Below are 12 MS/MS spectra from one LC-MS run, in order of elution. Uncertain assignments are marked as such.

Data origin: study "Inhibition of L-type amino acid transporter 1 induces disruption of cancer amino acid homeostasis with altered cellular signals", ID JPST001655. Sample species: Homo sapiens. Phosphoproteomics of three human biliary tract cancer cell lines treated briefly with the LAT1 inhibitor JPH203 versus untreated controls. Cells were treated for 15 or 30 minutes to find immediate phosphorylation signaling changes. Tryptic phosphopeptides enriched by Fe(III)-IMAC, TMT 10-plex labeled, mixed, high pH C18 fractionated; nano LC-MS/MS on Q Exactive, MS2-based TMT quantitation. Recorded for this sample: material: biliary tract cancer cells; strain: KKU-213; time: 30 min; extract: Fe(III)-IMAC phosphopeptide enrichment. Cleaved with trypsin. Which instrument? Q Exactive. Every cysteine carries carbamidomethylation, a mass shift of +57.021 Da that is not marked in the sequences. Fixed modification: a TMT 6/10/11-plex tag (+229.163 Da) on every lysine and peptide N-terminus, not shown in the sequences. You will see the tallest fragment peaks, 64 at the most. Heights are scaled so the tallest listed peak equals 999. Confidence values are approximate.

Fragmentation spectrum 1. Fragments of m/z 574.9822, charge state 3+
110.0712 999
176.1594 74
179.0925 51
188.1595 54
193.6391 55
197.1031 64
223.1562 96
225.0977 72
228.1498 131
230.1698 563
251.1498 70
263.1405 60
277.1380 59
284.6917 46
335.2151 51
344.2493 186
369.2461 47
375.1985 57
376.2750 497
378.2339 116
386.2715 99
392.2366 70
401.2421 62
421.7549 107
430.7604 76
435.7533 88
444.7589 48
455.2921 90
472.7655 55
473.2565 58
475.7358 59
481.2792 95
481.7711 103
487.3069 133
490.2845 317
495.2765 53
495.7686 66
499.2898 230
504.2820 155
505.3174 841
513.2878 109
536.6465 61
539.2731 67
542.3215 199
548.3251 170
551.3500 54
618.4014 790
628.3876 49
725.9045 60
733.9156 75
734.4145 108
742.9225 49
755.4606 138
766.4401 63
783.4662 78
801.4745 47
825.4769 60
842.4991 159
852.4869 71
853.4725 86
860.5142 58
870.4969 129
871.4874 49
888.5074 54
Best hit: RS(+79.97)LTNSHLEK, 0.99
Explained intensity: 66%
Bonds covered: 7 of 9
What each peak is: 110.0712 is immonium H, 193.6391 is b1(2+), 197.1031 is internal-SH-CO, 223.1562 is internal-HL-CO, 225.0977 is internal-SH, 228.1498 is b2-H3PO4(2+), 230.1698 is cleaved tag, 251.1498 is internal-HL, 277.1380 is b2(2+), 284.6917 is b3-H3PO4(2+), 335.2151 is b4-H3PO4(2+), 375.1985 is b4-H2O(2+), 376.2750 is y1, 378.2339 is y4(2+), 386.2715 is b1, 392.2366 is b5-H3PO4(2+), 435.7533 is b6-H3PO4(2+), 455.2921 is b2-H3PO4, 475.7358 is b6-H2O(2+), 487.3069 is y2-H2O, 504.2820 is b7-H3PO4(2+), 505.3174 is y2, 542.3215 is p-H3PO4(3+), 618.4014 is y3, 755.4606 is y4, 783.4662 is b5-H3PO4, 842.4991 is y5, 870.4969 is b6-H3PO4

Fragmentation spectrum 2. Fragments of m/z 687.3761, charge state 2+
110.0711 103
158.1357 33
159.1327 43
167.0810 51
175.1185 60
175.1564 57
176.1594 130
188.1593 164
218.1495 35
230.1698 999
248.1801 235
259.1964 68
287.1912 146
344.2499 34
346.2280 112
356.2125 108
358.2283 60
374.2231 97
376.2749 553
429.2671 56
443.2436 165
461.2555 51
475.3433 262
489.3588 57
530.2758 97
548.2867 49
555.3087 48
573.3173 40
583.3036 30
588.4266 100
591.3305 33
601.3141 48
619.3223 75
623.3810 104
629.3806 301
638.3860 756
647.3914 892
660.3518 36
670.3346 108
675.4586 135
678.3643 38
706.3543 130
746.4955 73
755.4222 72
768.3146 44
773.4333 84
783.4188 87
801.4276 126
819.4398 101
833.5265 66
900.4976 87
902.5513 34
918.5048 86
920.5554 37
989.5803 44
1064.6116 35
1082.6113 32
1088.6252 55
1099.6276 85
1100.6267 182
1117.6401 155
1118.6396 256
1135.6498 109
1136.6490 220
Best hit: GSS(+79.97)SASIVK, 0.45; or GSSS(+79.97)ASIVK, 0.40; or GSSSAS(+79.97)IVK, 0.10; or GS(+79.97)SSASIVK, 0.10
What each peak is (first sequence): 230.1698 is cleaved tag, 259.1964 is a1, 287.1912 is b1, 346.2280 is a2, 356.2125 is b2-H2O, 374.2231 is b2, 376.2749 is y1, 443.2436 is b3-H3PO4, 475.3433 is y2, 530.2758 is b4-H3PO4, 588.4266 is y3, 601.3141 is b5-H3PO4, 638.3860 is p-H3PO4(2+), 675.4586 is y4, 678.3643 is p-H2O(2+), 746.4955 is y5, 768.3146 is b6-H2O, 801.4276 is b7-H3PO4, 833.5265 is y6, 900.4976 is b8-H3PO4, 902.5513 is y7-H3PO4, 989.5803 is y8-H3PO4

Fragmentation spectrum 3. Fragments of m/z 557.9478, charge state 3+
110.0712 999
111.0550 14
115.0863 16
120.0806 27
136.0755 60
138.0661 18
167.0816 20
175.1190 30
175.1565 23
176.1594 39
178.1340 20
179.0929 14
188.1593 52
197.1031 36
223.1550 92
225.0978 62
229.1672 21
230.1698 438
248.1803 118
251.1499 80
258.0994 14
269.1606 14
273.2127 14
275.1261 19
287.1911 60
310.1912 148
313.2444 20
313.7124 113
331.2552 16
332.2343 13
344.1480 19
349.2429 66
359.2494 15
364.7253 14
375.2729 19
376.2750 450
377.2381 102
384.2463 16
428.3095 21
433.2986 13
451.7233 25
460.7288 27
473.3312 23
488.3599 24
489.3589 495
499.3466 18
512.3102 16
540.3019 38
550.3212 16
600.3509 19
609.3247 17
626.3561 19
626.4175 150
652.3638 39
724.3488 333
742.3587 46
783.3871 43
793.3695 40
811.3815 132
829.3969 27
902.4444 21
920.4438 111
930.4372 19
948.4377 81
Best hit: FYSDS(+79.97)HHLK, 0.70; or FYS(+79.97)DSHHLK, 0.25
What each peak is (first sequence): 110.0712 is immonium H, 120.0806 is immonium F, 136.0755 is immonium Y, 223.1550 is internal-HL-CO, 230.1698 is cleaved tag, 251.1499 is internal-HL, 275.1261 is internal-HH, 313.7124 is y3(2+), 349.2429 is a1, 359.2494 is y1-NH3, 376.2750 is y1, 377.2381 is b1, 489.3589 is y2, 512.3102 is a2, 540.3019 is b2, 609.3247 is b3-H2O, 626.4175 is y3, 724.3488 is b4-H2O, 742.3587 is b4, 811.3815 is b5-H3PO4, 948.4377 is b6-H3PO4

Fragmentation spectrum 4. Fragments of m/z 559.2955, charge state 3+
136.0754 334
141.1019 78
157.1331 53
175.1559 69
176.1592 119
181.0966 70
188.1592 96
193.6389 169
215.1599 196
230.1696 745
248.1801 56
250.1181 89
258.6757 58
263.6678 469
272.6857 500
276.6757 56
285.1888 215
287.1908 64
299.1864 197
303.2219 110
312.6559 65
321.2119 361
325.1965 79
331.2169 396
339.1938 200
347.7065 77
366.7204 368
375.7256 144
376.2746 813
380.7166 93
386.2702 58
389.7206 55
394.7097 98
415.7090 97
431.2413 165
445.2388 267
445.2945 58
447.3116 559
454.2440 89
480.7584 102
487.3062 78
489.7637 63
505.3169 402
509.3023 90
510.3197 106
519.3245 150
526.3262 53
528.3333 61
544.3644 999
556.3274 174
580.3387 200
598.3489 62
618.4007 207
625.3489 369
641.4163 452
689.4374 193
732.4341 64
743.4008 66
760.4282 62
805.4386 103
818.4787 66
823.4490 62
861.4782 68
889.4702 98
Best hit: RAS(+79.97)AYEALEK, 0.90
Explained intensity: 37%
Bonds covered: 7 of 9
What each peak is: 136.0754 is immonium Y, 193.6389 is b1(2+), 230.1696 is cleaved tag, 263.6678 is b3-H3PO4(2+), 299.1864 is b4-H3PO4(2+), 312.6559 is b3(2+), 376.2746 is y1, 380.7166 is b5-H3PO4(2+), 386.2702 is b1, 445.2388 is b6-H3PO4(2+), 480.7584 is b7-H3PO4(2+), 487.3062 is y2-H2O, 505.3169 is y2, 526.3262 is b3-H3PO4, 618.4007 is y3, 689.4374 is y4, 760.4282 is b5-H3PO4, 818.4787 is y5, 889.4702 is b6-H3PO4

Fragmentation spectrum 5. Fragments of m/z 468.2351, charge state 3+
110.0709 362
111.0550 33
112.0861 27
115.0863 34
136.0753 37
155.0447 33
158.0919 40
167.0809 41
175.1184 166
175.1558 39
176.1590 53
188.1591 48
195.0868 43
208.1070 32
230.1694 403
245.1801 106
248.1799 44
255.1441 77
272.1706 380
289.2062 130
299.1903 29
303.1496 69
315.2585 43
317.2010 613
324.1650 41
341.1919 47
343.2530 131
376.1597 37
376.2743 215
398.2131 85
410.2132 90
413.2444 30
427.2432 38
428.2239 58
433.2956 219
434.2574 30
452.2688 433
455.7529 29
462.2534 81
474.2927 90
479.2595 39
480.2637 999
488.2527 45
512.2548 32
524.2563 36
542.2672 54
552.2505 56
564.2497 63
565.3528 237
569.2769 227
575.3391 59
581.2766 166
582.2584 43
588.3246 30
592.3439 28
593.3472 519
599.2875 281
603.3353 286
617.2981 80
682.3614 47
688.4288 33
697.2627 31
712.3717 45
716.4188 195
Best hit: SYLLGNSS(+79.97)PR, 0.95
Explained intensity: 58%
Bonds covered: 6 of 9
What each peak is: 112.0861 is immonium R-NH3, 136.0753 is immonium Y, 158.0919 is y1-NH3, 175.1184 is y1, 230.1694 is cleaved tag, 255.1441 is y2-NH3, 272.1706 is y2, 289.2062 is a1, 317.2010 is b1, 341.1919 is y3-H3PO4, 428.2239 is y4-H3PO4, 452.2688 is a2, 462.2534 is b2-H2O, 480.2637 is b2, 542.2672 is y5-H3PO4, 565.3528 is a3, 575.3391 is b3-H2O, 593.3472 is b3, 599.2875 is y6-H3PO4, 697.2627 is y6, 712.3717 is y7-H3PO4

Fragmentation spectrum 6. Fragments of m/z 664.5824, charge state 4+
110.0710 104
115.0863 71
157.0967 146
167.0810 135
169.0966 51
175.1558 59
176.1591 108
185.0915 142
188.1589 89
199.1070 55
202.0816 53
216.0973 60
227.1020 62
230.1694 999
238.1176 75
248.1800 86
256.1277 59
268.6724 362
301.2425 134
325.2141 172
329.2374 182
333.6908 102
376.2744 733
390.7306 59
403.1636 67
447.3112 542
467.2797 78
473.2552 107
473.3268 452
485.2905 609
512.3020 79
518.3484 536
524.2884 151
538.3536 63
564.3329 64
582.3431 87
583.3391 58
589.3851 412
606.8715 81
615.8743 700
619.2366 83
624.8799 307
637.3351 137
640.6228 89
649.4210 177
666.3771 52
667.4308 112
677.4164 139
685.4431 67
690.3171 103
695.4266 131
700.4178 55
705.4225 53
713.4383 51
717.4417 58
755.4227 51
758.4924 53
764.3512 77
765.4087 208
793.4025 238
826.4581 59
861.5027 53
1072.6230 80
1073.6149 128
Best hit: VSS(+79.97)PLPSPSAM(+15.99)TDAANSQAAAK, 0.75; or VS(+79.97)SPLPSPSAM(+15.99)TDAANSQAAAK, 0.10
What each peak is (first sequence): 230.1694 is cleaved tag, 238.1176 is internal-PSA-H2O, 256.1277 is internal-PSA, 301.2425 is a1, 329.2374 is b1, 376.2744 is y1, 403.1636 is internal-PSAM(+15.99), 447.3112 is y2, 485.2905 is b3-H3PO4, 518.3484 is y3, 582.3431 is b4-H3PO4, 589.3851 is y4, 619.2366 is internal-PSAM(+15.99)TD, 695.4266 is b5-H3PO4, 700.4178 is y5-NH3, 717.4417 is y5, 765.4087 is a5, 793.4025 is b5

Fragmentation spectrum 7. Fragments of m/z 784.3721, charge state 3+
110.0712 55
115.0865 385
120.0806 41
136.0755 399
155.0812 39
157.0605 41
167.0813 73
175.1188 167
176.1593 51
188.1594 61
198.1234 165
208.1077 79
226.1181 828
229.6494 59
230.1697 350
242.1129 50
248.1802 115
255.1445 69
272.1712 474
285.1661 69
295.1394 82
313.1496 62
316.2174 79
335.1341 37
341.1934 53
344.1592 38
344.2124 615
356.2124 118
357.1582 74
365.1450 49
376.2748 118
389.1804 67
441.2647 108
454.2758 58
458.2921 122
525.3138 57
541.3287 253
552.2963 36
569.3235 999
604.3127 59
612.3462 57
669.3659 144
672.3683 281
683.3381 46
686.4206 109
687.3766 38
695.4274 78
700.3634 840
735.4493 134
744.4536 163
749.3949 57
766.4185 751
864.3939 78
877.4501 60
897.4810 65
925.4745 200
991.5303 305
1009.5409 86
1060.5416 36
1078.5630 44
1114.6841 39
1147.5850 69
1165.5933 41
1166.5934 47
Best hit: NPQMPQYSSPQPGSALS(+79.97)PR, 0.99
Explained intensity: 77%
Bonds covered: 8 of 18
What each peak is: 136.0755 is immonium Y, 155.0812 is internal-PG, 175.1188 is y1, 198.1234 is internal-PQ-CO, 226.1181 is internal-PQ, 230.1697 is cleaved tag, 242.1129 is internal-PGS, 255.1445 is y2-NH3, 272.1712 is y2, 295.1394 is internal-SPQ-H2O, 313.1496 is internal-SPQ, 316.2174 is a1, 341.1934 is y3-H3PO4, 344.2124 is b1, 357.1582 is internal-PQM, 389.1804 is internal-PQY, 441.2647 is b2, 454.2758 is y4-H3PO4, 525.3138 is y5-H3PO4, 541.3287 is a3, 552.2963 is b3-NH3, 569.3235 is b3, 612.3462 is y6-H3PO4, 669.3659 is y7-H3PO4, 672.3683 is a4, 683.3381 is b4-NH3, 700.3634 is b4, 766.4185 is y8-H3PO4, 864.3939 is y8, 897.4810 is a6, 925.4745 is b6, 991.5303 is y10-H3PO4, 1078.5630 is y11-H3PO4, 1165.5933 is y12-H3PO4, 1166.5934 is y12-H3PO4 iso1

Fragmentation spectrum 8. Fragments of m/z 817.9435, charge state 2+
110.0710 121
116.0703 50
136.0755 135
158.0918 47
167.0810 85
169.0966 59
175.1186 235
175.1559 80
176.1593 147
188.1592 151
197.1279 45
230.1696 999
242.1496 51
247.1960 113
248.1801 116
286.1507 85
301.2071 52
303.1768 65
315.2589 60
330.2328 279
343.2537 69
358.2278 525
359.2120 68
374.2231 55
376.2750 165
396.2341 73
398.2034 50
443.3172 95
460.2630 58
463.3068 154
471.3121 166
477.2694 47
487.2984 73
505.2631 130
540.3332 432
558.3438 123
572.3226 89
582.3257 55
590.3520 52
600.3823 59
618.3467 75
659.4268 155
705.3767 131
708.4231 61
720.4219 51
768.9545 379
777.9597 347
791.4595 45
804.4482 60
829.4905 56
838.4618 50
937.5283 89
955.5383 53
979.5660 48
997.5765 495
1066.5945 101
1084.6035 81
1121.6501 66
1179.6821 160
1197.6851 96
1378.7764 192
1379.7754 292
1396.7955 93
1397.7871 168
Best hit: QLS(+79.97)PATQLAIQR, 0.99
Explained intensity: 53%
Bonds covered: 8 of 11
What each peak is: 158.0918 is y1-NH3, 169.0966 is internal-PA, 175.1186 is y1, 230.1696 is cleaved tag, 242.1496 is internal-QL, 286.1507 is y2-NH3, 303.1768 is y2, 330.2328 is a1, 358.2278 is b1, 398.2034 is internal-PATQ, 443.3172 is a2, 471.3121 is b2, 487.2984 is y4, 540.3332 is b3-H3PO4, 582.3257 is internal-PATQLA, 600.3823 is y5, 708.4231 is b5-H3PO4, 768.9545 is p-H3PO4(2+), 829.4905 is y7, 937.5283 is b7-H3PO4, 979.5660 is y9-H2O, 997.5765 is y9, 1066.5945 is y10-H3PO4, 1121.6501 is b9-H3PO4, 1179.6821 is y11-H3PO4

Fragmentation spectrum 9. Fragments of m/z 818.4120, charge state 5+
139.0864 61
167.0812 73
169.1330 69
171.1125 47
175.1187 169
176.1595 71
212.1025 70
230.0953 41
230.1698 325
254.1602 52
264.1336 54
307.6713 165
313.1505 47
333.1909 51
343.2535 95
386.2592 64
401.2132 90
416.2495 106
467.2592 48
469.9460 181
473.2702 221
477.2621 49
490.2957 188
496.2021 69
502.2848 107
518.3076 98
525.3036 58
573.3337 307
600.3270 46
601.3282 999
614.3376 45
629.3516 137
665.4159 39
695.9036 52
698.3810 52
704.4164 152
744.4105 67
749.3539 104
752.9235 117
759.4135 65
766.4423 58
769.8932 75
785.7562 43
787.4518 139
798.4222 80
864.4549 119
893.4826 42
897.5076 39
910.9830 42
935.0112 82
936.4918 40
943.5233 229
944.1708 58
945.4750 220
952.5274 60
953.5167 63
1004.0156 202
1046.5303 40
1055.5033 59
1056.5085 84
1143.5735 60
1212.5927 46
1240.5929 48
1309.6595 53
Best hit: WGQPPS(+79.97)PTPVPRPPDADPNTPS(+79.97)PKPLEGRPER, 0.70; or WGQPPSPT(+79.97)PVPRPPDADPNTPS(+79.97)PKPLEGRPER, 0.15
What each peak is (first sequence): 175.1187 is y1, 212.1025 is internal-PN, 230.1698 is cleaved tag, 254.1602 is internal-PR, 307.6713 is y5(2+), 313.1505 is internal-PNT, 401.2132 is y3, 416.2495 is b1, 469.9460 is y10(3+), 473.2702 is b2, 477.2621 is y8(2+), 496.2021 is internal-PPDAD, 573.3337 is a3, 601.3282 is b3, 614.3376 is y5, 695.9036 is y10-NH3(2+), 698.3810 is b4, 704.4164 is y10(2+), 787.4518 is y12-H3PO4(2+), 864.4549 is b6-H3PO4, 910.9830 is b15-H3PO4(2+), 936.4918 is y8-NH3, 943.5233 is y15-H3PO4(2+), 953.5167 is y8, 1004.0156 is b17-H3PO4(2+), 1309.6595 is y21-NH3(2+)

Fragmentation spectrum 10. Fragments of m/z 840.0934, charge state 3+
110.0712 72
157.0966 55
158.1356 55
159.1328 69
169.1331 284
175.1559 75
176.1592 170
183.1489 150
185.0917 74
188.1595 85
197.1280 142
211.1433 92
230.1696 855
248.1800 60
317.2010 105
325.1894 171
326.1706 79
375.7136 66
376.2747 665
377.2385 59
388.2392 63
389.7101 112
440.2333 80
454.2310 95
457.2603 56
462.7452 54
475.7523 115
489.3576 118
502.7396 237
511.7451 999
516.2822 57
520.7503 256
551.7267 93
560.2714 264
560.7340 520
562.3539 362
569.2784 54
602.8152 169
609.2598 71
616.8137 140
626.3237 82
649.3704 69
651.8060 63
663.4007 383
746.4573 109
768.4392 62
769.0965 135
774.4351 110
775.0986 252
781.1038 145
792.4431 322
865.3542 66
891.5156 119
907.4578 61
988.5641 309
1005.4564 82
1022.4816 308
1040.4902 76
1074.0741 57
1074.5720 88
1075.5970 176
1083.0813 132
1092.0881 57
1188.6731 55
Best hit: HRGS(+79.97)EEDPLLSPVETWK, 0.99
Explained intensity: 68%
Bonds covered: 10 of 16
What each peak is: 110.0712 is immonium H, 157.0966 is internal-SP-CO, 169.1331 is internal-PV-CO, 183.1489 is internal-PL-CO, 185.0917 is internal-SP, 197.1280 is internal-PV, 211.1433 is internal-PL, 230.1696 is cleaved tag, 325.1894 is b4-H3PO4(2+), 326.1706 is internal-DPL, 376.2747 is y1, 389.7101 is b5-H3PO4(2+), 454.2310 is b6-H3PO4(2+), 511.7451 is b7-H3PO4(2+), 551.7267 is b7-H2O(2+), 560.2714 is b8-H3PO4(2+), 560.7340 is b7(2+), 562.3539 is y2, 609.2598 is b8(2+), 616.8137 is b9-H3PO4(2+), 649.3704 is b4-H3PO4, 663.4007 is y3, 774.4351 is y4-H2O, 792.4431 is y4, 891.5156 is y5, 907.4578 is b6-H3PO4, 988.5641 is y6, 1022.4816 is b7-H3PO4, 1075.5970 is y7, 1188.6731 is y8

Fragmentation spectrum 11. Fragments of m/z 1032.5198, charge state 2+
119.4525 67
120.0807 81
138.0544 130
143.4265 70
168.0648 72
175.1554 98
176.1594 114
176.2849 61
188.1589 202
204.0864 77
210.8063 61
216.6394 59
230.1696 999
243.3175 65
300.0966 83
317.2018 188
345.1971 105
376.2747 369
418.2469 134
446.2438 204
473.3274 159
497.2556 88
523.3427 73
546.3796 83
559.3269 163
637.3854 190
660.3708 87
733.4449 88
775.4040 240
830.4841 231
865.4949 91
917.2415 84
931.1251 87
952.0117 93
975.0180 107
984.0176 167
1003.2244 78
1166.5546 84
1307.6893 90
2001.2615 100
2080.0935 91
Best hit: SELTDS(+79.97)ASVLDNFK, 0.70; or SELTDSAS(+79.97)VLDNFK, 0.30
What each peak is (first sequence): 120.0807 is immonium F, 230.1696 is cleaved tag, 317.2018 is b1, 376.2747 is y1, 418.2469 is a2, 446.2438 is b2, 523.3427 is y2, 559.3269 is b3, 637.3854 is y3, 660.3708 is b4, 775.4040 is b5, 865.4949 is y5

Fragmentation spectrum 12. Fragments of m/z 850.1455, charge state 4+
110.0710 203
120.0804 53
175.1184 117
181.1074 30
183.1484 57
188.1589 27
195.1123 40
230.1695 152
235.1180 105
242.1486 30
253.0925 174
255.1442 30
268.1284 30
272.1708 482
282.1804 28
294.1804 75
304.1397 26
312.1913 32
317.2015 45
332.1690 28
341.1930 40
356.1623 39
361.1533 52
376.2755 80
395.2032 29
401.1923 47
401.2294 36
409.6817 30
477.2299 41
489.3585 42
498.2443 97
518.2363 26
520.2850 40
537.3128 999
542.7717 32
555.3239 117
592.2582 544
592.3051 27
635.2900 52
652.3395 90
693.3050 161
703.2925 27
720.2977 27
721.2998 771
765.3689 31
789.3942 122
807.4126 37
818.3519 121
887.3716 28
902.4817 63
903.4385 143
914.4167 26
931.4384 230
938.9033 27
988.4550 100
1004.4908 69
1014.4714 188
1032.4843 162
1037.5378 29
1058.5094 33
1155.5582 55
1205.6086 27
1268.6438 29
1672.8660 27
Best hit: SCDEPLTPPPHS(+79.97)PTSMLQLIHDPVS(+79.97)PR, 0.95
Explained intensity: 81%
Bonds covered: 11 of 26
What each peak is: 110.0710 is immonium H, 175.1184 is y1, 195.1123 is internal-PP, 230.1695 is cleaved tag, 235.1180 is internal-PH, 242.1486 is internal-LQ, 253.0925 is internal-HD, 255.1442 is y2-NH3, 272.1708 is y2, 294.1804 is internal-PLT-H2O, 312.1913 is internal-PLT, 317.2015 is b1, 332.1690 is internal-PPH, 341.1930 is y3-H3PO4, 395.2032 is y7-H3PO4(2+), 477.2299 is b2, 537.3128 is y5-H3PO4, 592.2582 is b3, 635.2900 is y5, 652.3395 is y6-H3PO4, 693.3050 is a4, 703.2925 is b4-H2O, 721.2998 is b4, 765.3689 is b12-H3PO4(2+), 789.3942 is y7-H3PO4, 818.3519 is b5, 887.3716 is y7, 902.4817 is y8-H3PO4, 903.4385 is a6, 931.4384 is b6, 1004.4908 is a7, 1014.4714 is b7-H2O, 1032.4843 is b7, 1672.8660 is y15-H3PO4